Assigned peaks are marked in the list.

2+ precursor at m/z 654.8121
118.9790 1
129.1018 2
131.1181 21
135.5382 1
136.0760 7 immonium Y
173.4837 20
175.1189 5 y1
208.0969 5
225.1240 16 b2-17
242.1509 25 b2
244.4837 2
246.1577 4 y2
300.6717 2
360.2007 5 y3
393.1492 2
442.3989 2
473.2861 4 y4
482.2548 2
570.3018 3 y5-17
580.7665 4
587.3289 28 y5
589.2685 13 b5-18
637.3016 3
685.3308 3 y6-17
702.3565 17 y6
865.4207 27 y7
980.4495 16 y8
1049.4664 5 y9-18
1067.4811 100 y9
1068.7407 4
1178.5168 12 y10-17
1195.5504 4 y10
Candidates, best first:
1. IQSDYDNLNAR (prob. 0.99)
PTMs: none
Chemical formula: C54H85N17O21
Precursor mass error: -0.7 ppm
Share of listed intensity explained: 81%
Protein's organism: Mytilus edulis
Observed mass: 1307.610 Da
Specificity: one end was not made by the enzyme

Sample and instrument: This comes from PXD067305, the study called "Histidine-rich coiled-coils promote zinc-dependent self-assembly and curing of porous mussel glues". The biological source of the sample is Mytilus edulis. Proteins were subjected to digestion with trypsin. Instrument used: Orbitrap Fusion.